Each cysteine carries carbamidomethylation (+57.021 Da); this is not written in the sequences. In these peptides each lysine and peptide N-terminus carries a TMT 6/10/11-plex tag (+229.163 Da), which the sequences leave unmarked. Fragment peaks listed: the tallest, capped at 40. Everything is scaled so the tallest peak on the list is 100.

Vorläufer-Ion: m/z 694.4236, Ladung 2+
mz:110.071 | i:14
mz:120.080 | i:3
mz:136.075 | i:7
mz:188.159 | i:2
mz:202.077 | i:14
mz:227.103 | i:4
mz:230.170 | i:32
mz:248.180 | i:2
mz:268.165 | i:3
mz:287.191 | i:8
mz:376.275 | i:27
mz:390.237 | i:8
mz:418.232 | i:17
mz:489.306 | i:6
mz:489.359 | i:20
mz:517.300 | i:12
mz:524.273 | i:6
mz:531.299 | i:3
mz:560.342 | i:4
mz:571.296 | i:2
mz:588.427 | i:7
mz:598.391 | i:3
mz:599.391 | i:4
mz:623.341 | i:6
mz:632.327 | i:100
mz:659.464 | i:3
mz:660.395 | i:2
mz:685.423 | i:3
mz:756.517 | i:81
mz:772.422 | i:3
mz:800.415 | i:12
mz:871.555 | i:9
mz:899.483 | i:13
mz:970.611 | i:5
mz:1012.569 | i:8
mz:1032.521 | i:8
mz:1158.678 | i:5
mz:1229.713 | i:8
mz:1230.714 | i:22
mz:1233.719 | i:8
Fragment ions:
tag ion: 230.17
int. PAV: 268.17
b1: 287.19
y1: 376.28
a2: 390.24
b2: 418.23
a3: 489.31
y2: 489.36
b3: 517.30
y3: 588.43
b4: 632.33
y4: 659.46
precursor-H2O²⁺: 685.42
y5: 756.52
a6: 772.42
b6: 800.42
b7: 899.48
y7: 970.61
b8: 1012.57
ID: GMVDPAVLK (0.99)
Modifications: only the fixed ones
Mass error: +1.1 ppm
Explained intensity: 73%
Backbone bonds with an ion: 8 of 8

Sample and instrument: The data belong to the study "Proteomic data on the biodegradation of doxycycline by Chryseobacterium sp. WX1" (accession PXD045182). Source organism: Chryseobacterium sp. P567. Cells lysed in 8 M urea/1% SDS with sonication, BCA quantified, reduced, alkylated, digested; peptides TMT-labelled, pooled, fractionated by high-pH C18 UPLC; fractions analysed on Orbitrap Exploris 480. Conditions of this sample: strain: WX1; material: cells; time: 24 h; medium: doxycycline degradation medium. Protease: trypsin. Instrument = Orbitrap Exploris 480; fragmentation = HCD.